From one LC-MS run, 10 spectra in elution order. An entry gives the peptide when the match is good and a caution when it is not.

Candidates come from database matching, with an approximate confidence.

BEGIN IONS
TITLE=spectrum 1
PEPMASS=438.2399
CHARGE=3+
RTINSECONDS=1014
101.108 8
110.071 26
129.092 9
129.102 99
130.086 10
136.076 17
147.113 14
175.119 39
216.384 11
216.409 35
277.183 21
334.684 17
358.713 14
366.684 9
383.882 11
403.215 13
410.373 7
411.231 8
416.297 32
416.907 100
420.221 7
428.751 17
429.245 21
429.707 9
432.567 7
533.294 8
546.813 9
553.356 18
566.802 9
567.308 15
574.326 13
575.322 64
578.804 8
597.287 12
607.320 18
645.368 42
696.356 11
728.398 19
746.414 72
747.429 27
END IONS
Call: VGM(ox)RHYHLKR
Probability: 99%
Intensity explained: 57%
Cleavages seen: 6 of 9
Interpreted peaks:
416.907 → precursor-CH4SO+++
129.102 → a2+
575.322 → y9-CH4SO++
175.119 → y1+
416.297 → y3+
110.071 → imm H
277.183 → y4++
607.320 → y9++
553.356 → y4+
136.076 → imm Y
358.713 → y5++
597.287 → b5+
696.356 → b6-CH4SO+
546.813 → y8-CH4SO++
101.108 → imm K
533.294 → b5-CH4SO+
578.804 → y8++
432.567 → precursor-NH3+++

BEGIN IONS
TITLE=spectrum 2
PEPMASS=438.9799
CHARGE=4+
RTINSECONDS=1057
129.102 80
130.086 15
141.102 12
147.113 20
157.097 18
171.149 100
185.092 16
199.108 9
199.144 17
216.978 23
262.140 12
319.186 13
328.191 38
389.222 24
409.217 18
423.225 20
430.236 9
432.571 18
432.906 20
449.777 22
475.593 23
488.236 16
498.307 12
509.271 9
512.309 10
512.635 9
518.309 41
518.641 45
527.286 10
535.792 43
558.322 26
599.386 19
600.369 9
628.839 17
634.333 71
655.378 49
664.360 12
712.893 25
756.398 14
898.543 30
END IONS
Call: GSPSPASVSSGRKSPHSK
Probability: 90%
Intensity explained: 33%
Cleavages seen: 6 of 17
Interpreted peaks:
129.102 → y1-H2O+
634.333 → b14-H2O++
535.792 → y10++
712.893 → y14++
475.593 → y14+++
147.113 → y1+
628.839 → y12++
130.086 → y1-NH3+
756.398 → y15++
664.360 → y13++
527.286 → y10-NH3++

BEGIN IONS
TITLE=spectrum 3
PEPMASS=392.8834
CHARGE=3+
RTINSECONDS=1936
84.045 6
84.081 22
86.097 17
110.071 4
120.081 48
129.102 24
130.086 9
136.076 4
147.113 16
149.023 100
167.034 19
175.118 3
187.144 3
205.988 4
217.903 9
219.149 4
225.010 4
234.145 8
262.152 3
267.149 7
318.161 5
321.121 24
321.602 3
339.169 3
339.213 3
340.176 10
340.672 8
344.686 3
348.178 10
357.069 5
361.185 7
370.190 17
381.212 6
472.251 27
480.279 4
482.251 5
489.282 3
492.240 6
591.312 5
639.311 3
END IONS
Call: RISDPQVFSK
Probability: 99%
Intensity explained: 46%
Cleavages seen: 5 of 9
Interpreted peaks:
120.081 → imm F
472.251 → b4+
129.102 → y1-H2O+
84.081 → imm K-NH3
86.097 → imm L/I
147.113 → y1+
340.176 → b6-H2O++
130.086 → y1-NH3+
340.672 → b6-NH3++
234.145 → y2+
381.212 → y3+
84.045 → imm Q-NH3
591.312 → y5-NH3+
480.279 → y4+
339.213 → b3-H2O+
344.686 → y6-NH3++

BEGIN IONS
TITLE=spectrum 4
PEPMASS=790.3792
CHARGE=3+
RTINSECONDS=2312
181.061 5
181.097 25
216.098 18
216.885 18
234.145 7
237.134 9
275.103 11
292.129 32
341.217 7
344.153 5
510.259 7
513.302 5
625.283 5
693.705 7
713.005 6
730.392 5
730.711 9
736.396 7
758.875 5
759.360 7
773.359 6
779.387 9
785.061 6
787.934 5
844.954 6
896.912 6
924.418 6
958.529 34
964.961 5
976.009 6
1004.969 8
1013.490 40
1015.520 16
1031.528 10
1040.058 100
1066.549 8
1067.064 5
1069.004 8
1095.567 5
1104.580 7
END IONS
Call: SQQPGGQLRNGGQHAIDDFESK
Probability: 90%
Intensity explained: 25%
Cleavages seen: 9 of 21
Interpreted peaks:
1013.490 → y19++
216.098 → b2+
1004.969 → y19-NH3++
1066.549 → b10+
1069.004 → y20-NH3++
234.145 → y2+
510.259 → y4+
924.418 → y8+
625.283 → y5+
964.961 → y18++
758.875 → b15++
344.153 → b3+

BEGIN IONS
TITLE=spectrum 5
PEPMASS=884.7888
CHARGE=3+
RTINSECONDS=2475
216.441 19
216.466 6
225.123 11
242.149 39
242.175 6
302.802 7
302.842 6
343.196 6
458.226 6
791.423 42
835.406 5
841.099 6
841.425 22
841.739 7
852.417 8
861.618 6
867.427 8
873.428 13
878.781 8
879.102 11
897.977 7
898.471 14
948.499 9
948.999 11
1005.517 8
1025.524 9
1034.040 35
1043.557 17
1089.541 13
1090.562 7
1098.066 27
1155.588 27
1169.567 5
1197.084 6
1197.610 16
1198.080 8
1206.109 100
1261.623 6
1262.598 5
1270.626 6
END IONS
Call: IQTDQGNTNVPRLGDVQGVNNKER
Probability: 90%
Intensity explained: 74%
Cleavages seen: 9 of 23
Interpreted peaks:
1206.109 → y22++
791.423 → y14++
242.149 → b2+
1034.040 → y19++
1155.588 → y21++
1098.066 → y20++
1043.557 → y9+
1197.610 → y11-H2O+
898.471 → y16++ M+1
1089.541 → y20-NH3++
948.999 → y17++ M+1
225.123 → b2-NH3+
879.102 → precursor-NH3+++
948.499 → y17++
1025.524 → y19-NH3++
878.781 → precursor-H2O+++
1005.517 → y18++
897.977 → y16++
458.226 → b4+
343.196 → b3+
1261.623 → y23-NH3++
1197.084 → y22-H2O++

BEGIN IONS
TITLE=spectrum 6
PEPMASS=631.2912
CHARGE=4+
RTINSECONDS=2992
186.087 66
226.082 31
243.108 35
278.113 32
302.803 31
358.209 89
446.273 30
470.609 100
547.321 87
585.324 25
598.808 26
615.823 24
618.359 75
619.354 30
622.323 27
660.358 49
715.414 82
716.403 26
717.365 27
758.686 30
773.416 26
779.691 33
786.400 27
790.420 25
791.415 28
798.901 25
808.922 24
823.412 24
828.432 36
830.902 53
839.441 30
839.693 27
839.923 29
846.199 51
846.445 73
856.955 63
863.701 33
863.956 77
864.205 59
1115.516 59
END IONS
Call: GQYNFDHPDAFDNDLM(ox)HKTLK
Probability: 60%
Other possibilities: anything else (40%)
Interpreted peaks:
186.087 → b2+
830.902 → y14++
779.691 → y19+++
798.901 → y14-CH4SO++
615.823 → y10++

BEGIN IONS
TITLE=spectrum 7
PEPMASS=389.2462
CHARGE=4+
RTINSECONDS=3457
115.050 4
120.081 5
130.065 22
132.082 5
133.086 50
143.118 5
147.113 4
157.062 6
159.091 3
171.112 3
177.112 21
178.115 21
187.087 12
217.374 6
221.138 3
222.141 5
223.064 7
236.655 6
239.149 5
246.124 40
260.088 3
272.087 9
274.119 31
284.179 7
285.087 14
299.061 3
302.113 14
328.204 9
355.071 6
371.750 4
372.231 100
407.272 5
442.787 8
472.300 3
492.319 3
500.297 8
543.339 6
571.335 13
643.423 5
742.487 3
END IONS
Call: VRPFAVAAVLRNIK
Probability: 90%
Intensity explained: 15%
Cleavages seen: 7 of 13
Interpreted peaks:
571.335 → b5+
442.787 → y8++
500.297 → b4+
543.339 → a5+
407.272 → y7++
643.423 → y5+
239.149 → b2-NH3+
120.081 → imm F
147.113 → y1+
371.750 → y6++
742.487 → y6+
492.319 → y9++
472.300 → a4+

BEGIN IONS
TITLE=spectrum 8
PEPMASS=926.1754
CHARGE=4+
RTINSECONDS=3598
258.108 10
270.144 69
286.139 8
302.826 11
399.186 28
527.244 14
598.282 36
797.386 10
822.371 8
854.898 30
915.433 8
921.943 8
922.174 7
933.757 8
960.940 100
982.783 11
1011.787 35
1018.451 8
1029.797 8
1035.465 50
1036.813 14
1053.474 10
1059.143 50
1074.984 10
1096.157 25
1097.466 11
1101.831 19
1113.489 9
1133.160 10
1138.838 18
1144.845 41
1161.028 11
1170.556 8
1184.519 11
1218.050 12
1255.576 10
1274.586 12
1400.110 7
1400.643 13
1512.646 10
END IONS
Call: (ac)-AGVEQAASFGGHLNGDLDPDDREEGTSSTAEEAAKK
Probability: 90%
Intensity explained: 74%
Cleavages seen: 15 of 35
Interpreted peaks:
960.940 → y18++
270.144 → b3+
1035.465 → y30+++
1059.143 → y31+++
1144.845 → y33+++
598.282 → b6+
1011.787 → y29+++
854.898 → y16++
399.186 → b4+
1101.831 → y32+++
527.244 → b5+
1218.050 → y23++
1274.586 → y24++
1161.028 → y22++
982.783 → y28+++
1074.984 → y20++
797.386 → y15++
258.108 → int(EQ)
933.757 → y27+++
1018.451 → y19++
286.139 → int(GVE)
1400.110 → y27++

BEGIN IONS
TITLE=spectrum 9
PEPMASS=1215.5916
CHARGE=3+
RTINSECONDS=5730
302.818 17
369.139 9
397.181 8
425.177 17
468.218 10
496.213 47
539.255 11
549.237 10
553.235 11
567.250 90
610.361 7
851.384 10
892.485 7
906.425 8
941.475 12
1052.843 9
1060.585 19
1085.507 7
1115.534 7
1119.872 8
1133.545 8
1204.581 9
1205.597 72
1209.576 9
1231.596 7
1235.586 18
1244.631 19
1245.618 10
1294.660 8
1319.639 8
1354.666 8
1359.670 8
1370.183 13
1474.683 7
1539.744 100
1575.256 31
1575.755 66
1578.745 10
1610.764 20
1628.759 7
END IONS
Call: TADHAAPEITLDPLEIVGGEIRASENSYFCQAAR
Probability: 60%
Other possibilities: anything else (40%)
Interpreted peaks:
1539.744 → y28++
567.250 → b6+
1205.597 → y22++
1575.755 → y29++ M+1
496.213 → b5+
1575.256 → y29++
1235.586 → b12+
425.177 → b4+
1370.183 → y25++
539.255 → a6+
549.237 → b6-H2O+
468.218 → a5+
1209.576 → precursor-H2O+++
906.425 → b9+
1319.639 → y24++
397.181 → b8++

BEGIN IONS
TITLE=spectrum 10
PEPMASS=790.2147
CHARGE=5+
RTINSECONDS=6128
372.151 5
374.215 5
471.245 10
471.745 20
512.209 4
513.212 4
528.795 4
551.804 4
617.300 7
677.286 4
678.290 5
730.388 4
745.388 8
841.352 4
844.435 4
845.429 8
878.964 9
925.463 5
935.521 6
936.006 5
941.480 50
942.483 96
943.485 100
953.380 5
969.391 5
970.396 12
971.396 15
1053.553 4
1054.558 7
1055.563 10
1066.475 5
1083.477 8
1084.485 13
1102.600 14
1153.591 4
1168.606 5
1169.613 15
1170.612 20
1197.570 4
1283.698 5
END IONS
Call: AYQIRGHHVAQLDPLGILDADLDSFVPSDLITTIDK
Probability: 60%
Other possibilities: anything else (40%)
Interpreted peaks:
1102.600 → y10+
878.964 → b16++
745.388 → b13++
935.521 → b17++
925.463 → y17++
551.804 → y10++

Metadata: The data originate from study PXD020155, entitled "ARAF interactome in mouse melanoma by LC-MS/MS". Sample from Mus musculus. The sample: strain: NRAS-mutated mouse melanoma cells; material: cultured melanoma cells; medium: HAM F-12 with 10% fetal bovine serum; extract: anti-ARAF immunoprecipitation, on-bead tryptic digest. Protein digestion was performed with trypsin. The spectra come from Q Exactive HF-X, and fragmentation was by HCD.